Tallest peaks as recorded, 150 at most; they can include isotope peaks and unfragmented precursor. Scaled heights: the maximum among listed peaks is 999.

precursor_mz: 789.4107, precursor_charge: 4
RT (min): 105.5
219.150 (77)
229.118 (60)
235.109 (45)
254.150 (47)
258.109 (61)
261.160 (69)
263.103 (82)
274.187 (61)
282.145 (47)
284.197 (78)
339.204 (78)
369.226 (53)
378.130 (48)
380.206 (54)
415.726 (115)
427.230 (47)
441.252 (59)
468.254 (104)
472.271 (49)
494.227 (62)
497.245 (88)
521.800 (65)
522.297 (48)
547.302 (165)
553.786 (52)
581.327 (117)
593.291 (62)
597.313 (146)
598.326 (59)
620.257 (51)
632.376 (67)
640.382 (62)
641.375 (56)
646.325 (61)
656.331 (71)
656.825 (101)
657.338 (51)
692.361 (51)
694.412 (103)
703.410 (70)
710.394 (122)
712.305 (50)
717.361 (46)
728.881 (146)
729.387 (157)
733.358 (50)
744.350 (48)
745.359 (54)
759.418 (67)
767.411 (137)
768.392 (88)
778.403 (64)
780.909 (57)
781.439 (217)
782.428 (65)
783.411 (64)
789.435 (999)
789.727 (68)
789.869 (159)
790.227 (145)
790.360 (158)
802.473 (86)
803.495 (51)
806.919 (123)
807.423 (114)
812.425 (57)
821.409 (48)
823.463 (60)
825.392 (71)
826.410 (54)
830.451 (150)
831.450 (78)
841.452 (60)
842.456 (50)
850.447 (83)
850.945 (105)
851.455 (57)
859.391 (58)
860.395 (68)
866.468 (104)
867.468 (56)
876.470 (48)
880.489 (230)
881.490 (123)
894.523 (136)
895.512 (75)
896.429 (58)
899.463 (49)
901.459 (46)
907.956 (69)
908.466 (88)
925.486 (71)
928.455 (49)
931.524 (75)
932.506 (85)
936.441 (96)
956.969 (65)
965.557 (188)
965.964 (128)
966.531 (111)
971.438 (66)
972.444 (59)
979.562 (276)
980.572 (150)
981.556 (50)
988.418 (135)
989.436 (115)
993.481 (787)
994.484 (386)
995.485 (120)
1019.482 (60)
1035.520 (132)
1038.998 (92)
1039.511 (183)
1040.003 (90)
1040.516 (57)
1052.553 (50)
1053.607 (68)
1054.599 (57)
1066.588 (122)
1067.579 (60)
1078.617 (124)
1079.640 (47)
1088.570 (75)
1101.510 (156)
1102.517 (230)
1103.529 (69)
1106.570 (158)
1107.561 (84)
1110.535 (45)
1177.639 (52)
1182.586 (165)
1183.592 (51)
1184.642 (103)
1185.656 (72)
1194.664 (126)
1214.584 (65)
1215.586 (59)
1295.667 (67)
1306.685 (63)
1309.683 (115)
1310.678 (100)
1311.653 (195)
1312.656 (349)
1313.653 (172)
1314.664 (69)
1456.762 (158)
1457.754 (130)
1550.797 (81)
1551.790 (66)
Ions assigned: y8^2 at 497.245, y9^2 at 553.786, b6 at 646.325, y5 at 712.305, b8-H2O at 812.425, y6 at 825.392, b8 at 830.451, b8 iso1 at 831.450, y7 at 896.429, y16^2 at 956.969, y8 at 993.481, y8 iso1 at 994.484, y8 iso2 at 995.485, y9 at 1106.570, y11 at 1306.685, y13 at 1550.797, y13 iso1 at 1551.790
Call: VC(pam)TTVAIAIVAETC(pam)SPFTVLPALMNEYR - 0.90
Modified residues: propionamide on C2 and propionamide on C14 | Calculated mass: 3153.5913 Da | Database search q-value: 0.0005 | Organism: Homo sapiens | Precursor neutral mass: 3153.614 Da | Residues whose order the peaks leave open: V1-A6, I7-A8, I9-E12, T13-S15, P16-F17, T18-V19, M24-R28

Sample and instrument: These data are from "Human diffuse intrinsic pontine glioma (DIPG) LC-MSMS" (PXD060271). Species: Homo sapiens. Protein digestion was performed with trypsin. Acquisition details: instrument Q Exactive HF, fragmentation HCD.